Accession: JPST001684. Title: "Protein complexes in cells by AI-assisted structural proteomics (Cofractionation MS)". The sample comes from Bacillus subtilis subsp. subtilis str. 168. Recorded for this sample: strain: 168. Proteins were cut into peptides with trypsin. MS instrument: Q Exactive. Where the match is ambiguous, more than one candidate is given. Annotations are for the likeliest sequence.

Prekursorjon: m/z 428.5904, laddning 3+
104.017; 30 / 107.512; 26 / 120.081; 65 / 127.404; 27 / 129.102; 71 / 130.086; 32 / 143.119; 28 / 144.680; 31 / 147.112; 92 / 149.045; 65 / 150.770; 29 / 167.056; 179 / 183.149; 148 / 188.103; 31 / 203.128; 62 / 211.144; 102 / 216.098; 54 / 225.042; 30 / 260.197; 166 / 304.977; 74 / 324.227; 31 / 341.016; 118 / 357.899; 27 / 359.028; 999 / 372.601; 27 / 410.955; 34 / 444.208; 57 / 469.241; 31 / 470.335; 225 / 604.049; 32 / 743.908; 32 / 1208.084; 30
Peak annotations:
| m/z | ion |
|---|---|
| 147.112 | y1 |
| 260.197 | y2 |
| 470.335 | y4 |
| 216.098 | b2 |
| 444.208 | b4 |
| 129.102 | y1-H2O |
| 130.086 | y1-NH3 |
| 188.103 | a2 |
| 324.227 | int(PIL) |
Proposed peptides:
1. NTLDISAVPILK (confidence 90%)
Chemical formula: C58H102N14O18
Calculated mass: 1282.7497 Da
Precursor mass error: -0.2 ppm
Species: Bacillus subtilis
Stretches of unproven order: N1-T2, L3-D4, I5-V8, P9-I10